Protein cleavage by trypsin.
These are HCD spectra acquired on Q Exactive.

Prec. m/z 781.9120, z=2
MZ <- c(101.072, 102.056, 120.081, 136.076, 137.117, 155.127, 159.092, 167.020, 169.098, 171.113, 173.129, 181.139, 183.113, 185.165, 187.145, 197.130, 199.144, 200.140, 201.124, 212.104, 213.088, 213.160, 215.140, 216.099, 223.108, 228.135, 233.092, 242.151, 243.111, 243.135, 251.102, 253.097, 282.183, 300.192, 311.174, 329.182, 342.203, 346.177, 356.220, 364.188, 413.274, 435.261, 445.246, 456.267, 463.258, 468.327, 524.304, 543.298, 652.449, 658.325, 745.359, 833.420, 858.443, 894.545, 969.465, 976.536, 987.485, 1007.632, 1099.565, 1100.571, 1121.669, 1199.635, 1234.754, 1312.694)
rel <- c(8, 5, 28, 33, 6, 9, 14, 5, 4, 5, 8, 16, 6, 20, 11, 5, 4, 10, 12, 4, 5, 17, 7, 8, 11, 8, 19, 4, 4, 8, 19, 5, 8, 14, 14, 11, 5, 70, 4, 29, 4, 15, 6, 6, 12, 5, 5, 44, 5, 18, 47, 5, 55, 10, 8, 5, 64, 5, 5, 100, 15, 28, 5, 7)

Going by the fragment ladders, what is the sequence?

The precursor is at m/z 781.9120, its charge is 2+, and its neutral mass is 1561.809 Da.

y ions read from the C-terminal end; the starting point is water plus a proton (19.018):
y1 181.139: +162.121 = R(+6.02)
y? 456.267: +275.128 = a gap, perhaps F + Q, or K + M(+15.99)
y? 543.298: +87.031 = S
y? 658.325: +115.027 = D
y? 745.359: +87.034 = S
y? 858.443: +113.084 = L/I
y? 987.485: +129.042 = E
y? 1100.571: +113.086 = L/I
y? 1199.635: +99.064 = V
Difference between MH+ and the last y ion: 363.18 = a stretch that the mass alone does not identify

Beginning at a proton (1.007), read the b ions from the N-terminus:
b2 251.102: +250.095 = a gap, perhaps C + F, or S + Y
b3 364.188: +113.086 = L/I
b4 463.258: +99.070 = V

Together the steps give [gap 250.095]LVLELSDS[gap 275.128]R[+6.0201], with each open stretch written as its mass. L stands for leucine or isoleucine, which have the same mass.

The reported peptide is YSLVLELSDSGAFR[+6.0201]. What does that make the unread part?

250.095 = YS (calculated 250.095)
275.128 = GAF (calculated 275.127)
Its calculated mass is 1561.808 Da, and the precursor gives 1561.809.

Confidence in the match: secure, 99%
Peak annotations: 181.139 -> y1; 456.267 -> y4; 543.298 -> y5; 658.325 -> y6; 745.359 -> y7; 858.443 -> y8; 987.485 -> y9; 1100.571 -> y10; 1199.635 -> y11; 251.102 -> b2; 364.188 -> b3; 463.258 -> b4; 969.465 -> y9-18; 233.092 -> b2-18; 346.177 -> b3-18; 445.246 -> b4-18; 223.108 -> a2; 435.261 -> a4; 173.129 -> int. SL-28; 183.113 -> int. SL-18; 185.165 -> int. LV-28; 201.124 -> int. SL; 213.160 -> int. LV; 215.140 -> int. LE-28; 216.099 -> int. SGA; 243.135 -> int. LE; 282.183 -> int. SLV-18; 300.192 -> int. SLV; 342.203 -> int. VLE; 356.220 -> int. LEL; 413.274 -> int. SLVL; 102.056 -> immonium E; 120.081 -> immonium F; 136.076 -> immonium Y